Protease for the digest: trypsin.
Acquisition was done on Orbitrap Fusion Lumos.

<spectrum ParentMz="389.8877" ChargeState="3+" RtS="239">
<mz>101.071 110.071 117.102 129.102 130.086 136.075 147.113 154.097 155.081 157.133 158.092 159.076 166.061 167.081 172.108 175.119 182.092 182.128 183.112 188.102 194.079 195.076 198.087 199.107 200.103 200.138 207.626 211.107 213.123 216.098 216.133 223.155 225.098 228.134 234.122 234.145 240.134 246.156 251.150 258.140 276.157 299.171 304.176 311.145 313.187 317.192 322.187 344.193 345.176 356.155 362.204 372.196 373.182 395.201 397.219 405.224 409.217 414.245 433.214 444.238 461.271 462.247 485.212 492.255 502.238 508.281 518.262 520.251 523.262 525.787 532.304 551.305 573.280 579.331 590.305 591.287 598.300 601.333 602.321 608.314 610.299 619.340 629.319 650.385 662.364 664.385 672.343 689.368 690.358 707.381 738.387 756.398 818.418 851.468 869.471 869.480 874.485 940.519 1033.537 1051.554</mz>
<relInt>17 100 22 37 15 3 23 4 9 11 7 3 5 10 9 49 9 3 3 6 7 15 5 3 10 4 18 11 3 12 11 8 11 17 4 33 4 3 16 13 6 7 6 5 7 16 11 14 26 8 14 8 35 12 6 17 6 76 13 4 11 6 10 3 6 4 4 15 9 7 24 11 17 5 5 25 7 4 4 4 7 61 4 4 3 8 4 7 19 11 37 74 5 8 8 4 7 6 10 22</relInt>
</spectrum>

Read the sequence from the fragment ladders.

The precursor has m/z 389.8877 and charge 3+, which gives a neutral mass of 1166.641 Da.

y fragments, read from the C-terminus, starting with one water and one proton (19.018):
y1 147.113: +128.095 = K
y2 234.145: +87.032 = S
y3 362.204: +128.059 = Q
y4 461.271: +99.067 = V
y5 532.304: +71.033 = A
y6 619.340: +87.036 = S
y7 756.398: +137.058 = H
y8 869.480: +113.082 = L/I
y9 940.519: +71.039 = A
Mass difference, last y ion to MH+: 227.13 = maybe A + R, or L/I + N, or Q + V; order not shown

Series: b; read from: N-terminus; start: a proton (1.007):
b2 228.134: +227.127 = maybe A + R, or L/I + N, or Q + V; order not shown
b3 299.171: +71.037 = A
b ion 707.381: +408.210 = a gap of unknown composition

These steps get as far as [227.127]ALHSAVQSK, leaving the gaps open. Mass does not tell L from I, so L stands for either.

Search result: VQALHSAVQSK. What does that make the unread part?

227.127: VQ, 227.127 by calculation
Its calculated mass is 1166.641 Da, and the precursor gives 1166.641.

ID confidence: 99%
Explained peaks: 101.071 immonium Q; 110.071 immonium H; 129.102 y1-H2O; 130.086 y1-NH3; 147.113 y1; 159.076 internal-SA; 172.108 internal-QA-CO; 188.102 internal-QS-CO; 198.087 internal-QS-H2O; 200.103 internal-QA; 200.138 a2; 211.107 b2-NH3; 216.098 internal-QS; 216.133 y2-H2O; 223.155 internal-LH-CO; 225.098 internal-HS; 228.134 b2; 234.145 y2; 251.150 internal-LH; 299.171 b3; 313.187 internal-QAL; 322.187 internal-ALH; 344.193 y3-H2O; 345.176 y3-NH3; 362.204 y3; 395.201 internal-HSAV; 409.217 internal-ALHS; 461.271 y4; 462.247 y9-NH3^2; 525.787 y10-H2O^2; 532.304 y5; 601.333 y6-H2O; 619.340 y6; 689.368 b7-H2O; 690.358 b7-NH3; 707.381 b7; 738.387 y7-H2O; 756.398 y7; 851.468 y8-H2O; 869.480 y8; 940.519 y9; 1051.554 y10-NH3